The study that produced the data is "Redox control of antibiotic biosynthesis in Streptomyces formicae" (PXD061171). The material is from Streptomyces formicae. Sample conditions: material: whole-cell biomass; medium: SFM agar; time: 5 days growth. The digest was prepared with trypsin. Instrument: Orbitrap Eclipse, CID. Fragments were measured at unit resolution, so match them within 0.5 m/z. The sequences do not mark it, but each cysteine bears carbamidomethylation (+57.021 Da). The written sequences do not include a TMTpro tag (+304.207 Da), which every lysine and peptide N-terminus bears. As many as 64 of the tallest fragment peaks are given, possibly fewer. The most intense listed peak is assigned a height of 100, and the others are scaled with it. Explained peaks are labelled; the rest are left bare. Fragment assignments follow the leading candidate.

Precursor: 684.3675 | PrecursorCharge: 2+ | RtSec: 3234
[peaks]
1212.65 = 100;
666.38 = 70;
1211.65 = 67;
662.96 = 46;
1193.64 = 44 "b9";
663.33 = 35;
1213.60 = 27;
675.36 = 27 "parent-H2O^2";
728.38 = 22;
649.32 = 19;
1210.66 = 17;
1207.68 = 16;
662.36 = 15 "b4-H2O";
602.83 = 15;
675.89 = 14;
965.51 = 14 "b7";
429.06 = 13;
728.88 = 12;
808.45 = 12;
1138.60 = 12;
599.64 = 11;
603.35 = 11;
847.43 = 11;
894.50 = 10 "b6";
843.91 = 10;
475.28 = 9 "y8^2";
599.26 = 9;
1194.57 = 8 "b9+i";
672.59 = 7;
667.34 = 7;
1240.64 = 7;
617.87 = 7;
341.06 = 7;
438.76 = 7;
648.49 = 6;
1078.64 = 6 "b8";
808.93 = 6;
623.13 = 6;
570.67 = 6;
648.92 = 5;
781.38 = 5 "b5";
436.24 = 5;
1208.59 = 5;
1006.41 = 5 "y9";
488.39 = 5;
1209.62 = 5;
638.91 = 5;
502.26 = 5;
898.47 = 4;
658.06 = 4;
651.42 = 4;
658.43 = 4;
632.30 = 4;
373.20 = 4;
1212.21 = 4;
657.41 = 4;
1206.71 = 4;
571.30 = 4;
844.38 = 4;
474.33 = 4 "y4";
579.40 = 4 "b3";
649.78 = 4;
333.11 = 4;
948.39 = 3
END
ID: GGCTTLALDR [fairly confident]
Formula: C50[13C]7H99N15[15N]2O19S; Monoisotopic mass: 1366.7199 Da; Error: +0.4 ppm; Cleavages seen: 8 of 9; Protein: Secreted protein (KY5_6254c, A0A291QI61); Residues: 124-133; Species: Streptomyces formicae